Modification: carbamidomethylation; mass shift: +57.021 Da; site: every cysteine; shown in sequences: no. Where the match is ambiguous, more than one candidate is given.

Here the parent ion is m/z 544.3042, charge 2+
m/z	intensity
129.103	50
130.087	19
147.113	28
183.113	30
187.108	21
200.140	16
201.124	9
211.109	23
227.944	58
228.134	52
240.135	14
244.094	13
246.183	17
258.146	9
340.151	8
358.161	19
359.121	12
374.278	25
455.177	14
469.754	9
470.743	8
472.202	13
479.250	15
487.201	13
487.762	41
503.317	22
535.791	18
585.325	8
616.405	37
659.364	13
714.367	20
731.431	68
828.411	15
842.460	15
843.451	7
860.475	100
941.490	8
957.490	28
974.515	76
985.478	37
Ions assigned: {"y1": 147.113, "y2": 246.183, "y3": 374.278, "y4": 503.317, "y5": 616.405, "y6": 731.431, "y7": 860.475, "y8": 974.515, "y8 2+": 487.762, "b2": 228.134, "b4": 472.202, "b8": 941.490, "y1-H2O": 129.103, "y1-NH3": 130.087, "y7-H2O": 842.460, "y7-NH3": 843.451, "y8-NH3": 957.490, "y8-NH3 2+": 479.250, "b2-NH3": 211.109, "b3-NH3": 340.151, "b4-NH3": 455.177, "a2": 200.140, "precursor-NH3 2+": 535.791, "EK-H2O internal": 240.135, "NE internal": 244.094, "EK internal": 258.146, "EDL internal": 358.161, "NED internal": 359.121, "EDLE internal": 487.201}
Best match: LNEDLEKVK
Confidence: firm, 99%
PTMs: none | Molecular formula: C47H82N12O17 | Monoisotopic mass: 1086.5921 Da | Precursor error: +1.6 ppm | Matched intensity: 77% | Backbone bonds with an ion: 8 of 8 | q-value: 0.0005 | Organism: Mus musculus | Measured neutral mass: 1086.594 Da | Termini: one end was not made by the enzyme | Residues the ladder does not order: none

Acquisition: Species listed for the study: Mus musculus and Heterocephalus glaber. The sample: extract: in-gel tryptic digest. Enzyme: trypsin. The spectra come from Orbitrap Exploris 480, and fragmentation was by HCD.